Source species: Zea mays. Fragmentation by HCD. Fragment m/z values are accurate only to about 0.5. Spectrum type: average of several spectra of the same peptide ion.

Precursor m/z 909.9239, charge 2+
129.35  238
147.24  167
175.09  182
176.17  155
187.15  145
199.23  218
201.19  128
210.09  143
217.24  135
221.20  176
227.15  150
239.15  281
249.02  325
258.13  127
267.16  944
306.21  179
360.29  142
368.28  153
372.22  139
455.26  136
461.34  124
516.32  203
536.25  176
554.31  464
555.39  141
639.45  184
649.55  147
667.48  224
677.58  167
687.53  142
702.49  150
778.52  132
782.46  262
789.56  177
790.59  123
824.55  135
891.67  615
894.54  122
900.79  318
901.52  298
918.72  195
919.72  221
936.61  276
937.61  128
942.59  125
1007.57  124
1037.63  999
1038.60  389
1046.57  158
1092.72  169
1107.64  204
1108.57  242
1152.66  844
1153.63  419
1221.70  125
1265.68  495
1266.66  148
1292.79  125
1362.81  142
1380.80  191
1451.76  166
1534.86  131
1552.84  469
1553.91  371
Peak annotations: y9 1037.63; b2 267.16; y10 1152.66; y11 1265.68; y14 1552.84; b5 554.31; y10 iso1 1153.63; y9 iso1 1038.60; y14 iso1 1553.91; p-H2O 2+ 900.79; a2 239.15; y8 936.61; b7 782.46; b6 667.48; y5 516.32; y12 1380.80; a6 639.45; y1 175.09; y7 789.56; b5-H2O 536.25; y13 1451.76; b3 368.28; y6 702.49; y11 iso1 1266.66; y3 360.29; b5 iso1 555.39; y14-H2O 1534.86; y8 iso1 937.61
Call: HETADIN(+0.98)TFSWGVANR [99%]
Elemental formula: C79H115N23O27
Bonds covered: 12 of 15
Order not fixed by the main ion series: H1-E2, G12-V13, A14-N15